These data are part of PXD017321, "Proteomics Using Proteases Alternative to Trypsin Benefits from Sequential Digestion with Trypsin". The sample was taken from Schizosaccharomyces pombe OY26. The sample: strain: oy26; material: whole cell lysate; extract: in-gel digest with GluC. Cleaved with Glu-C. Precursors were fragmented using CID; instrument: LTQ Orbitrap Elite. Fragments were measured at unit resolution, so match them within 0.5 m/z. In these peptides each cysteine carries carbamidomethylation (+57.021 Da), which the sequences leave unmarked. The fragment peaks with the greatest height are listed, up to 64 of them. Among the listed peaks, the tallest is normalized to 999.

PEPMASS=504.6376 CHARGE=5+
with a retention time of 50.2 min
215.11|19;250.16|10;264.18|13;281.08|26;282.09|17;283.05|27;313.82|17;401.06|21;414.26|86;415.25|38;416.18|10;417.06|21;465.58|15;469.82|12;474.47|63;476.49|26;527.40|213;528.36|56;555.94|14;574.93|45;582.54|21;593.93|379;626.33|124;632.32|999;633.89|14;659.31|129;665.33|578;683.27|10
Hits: {"KGDIIVDGGNSHYPDTTRRCEE": "highly likely, 90%"}
Modifications: only the fixed ones
Calculated monoisotopic mass: 2518.1507 Da
Precursor mass error: +0.4 ppm
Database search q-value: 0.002
Measured neutral mass: 2518.152 Da
Peak annotations:
b3-18: 283.05
b4: 414.26
b5: 527.40
b5 13C: 528.36
y14^3: 574.93
y9^2: 582.54
y15^3: 593.93
b6: 626.33
y16^3: 632.32
y17-18^3 or y17-17^3: 659.31
y17^3: 665.33